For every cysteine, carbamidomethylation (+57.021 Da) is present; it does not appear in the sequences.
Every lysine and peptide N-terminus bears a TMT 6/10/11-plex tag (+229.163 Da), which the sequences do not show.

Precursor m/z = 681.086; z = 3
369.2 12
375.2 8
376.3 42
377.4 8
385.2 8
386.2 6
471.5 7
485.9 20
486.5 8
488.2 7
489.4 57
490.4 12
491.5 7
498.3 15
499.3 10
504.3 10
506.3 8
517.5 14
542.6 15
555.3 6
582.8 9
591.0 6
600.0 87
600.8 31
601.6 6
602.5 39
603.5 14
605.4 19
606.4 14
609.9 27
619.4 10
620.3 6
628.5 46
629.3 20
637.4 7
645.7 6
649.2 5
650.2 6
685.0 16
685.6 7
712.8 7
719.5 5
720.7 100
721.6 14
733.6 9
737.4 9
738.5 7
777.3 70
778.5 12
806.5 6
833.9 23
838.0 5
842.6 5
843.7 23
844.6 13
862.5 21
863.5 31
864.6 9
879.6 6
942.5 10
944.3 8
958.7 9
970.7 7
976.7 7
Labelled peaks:
| m/z | ion |
|---|---|
| 376.3 | y1 |
| 377.4 | y1 isotope |
| 485.9 | b6++ |
| 489.4 | y2 |
| 490.4 | y2 isotope |
| 542.6 | b7++ |
| 600.0 | b8++ |
| 602.5 | y3 |
| 603.5 | y3 isotope |
| 619.4 | b9-H2O++ |
| 628.5 | b9++ |
| 650.2 | y10++ |
| 685.0 | b10++ |
| 720.7 | b11++ |
| 777.3 | b12++ |
| 833.9 | b13++ |
| 842.6 | b5 |
| 843.7 | y6 |
| 844.6 | y6 isotope |
| 958.7 | y7 |
| 970.7 | b6 |
ID: RVEEVQIDGLALLK (prob. 0.99)
Modifications: only the fixed ones; Chemical formula: C86[13C]8H163N21[15N]2O26; Monoisotopic mass: 2040.2349 Da; Bond coverage: 10 of 13; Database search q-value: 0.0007; Observed mass: 2040.236 Da

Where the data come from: Organism: Pelagomonas calceolata. The sample: strain: CCMP1756; material: cells; medium: Aquil synthetic seawater; mixed conditions: iron replete, deplete and resupply at high and low light, day and night, plus pooled reference; fraction: 3. Proteolytic enzyme: trypsin. MS instrument: LTQ Orbitrap Velos | fragmentation: CID. Fragments were measured at unit resolution, so match them within 0.5 m/z.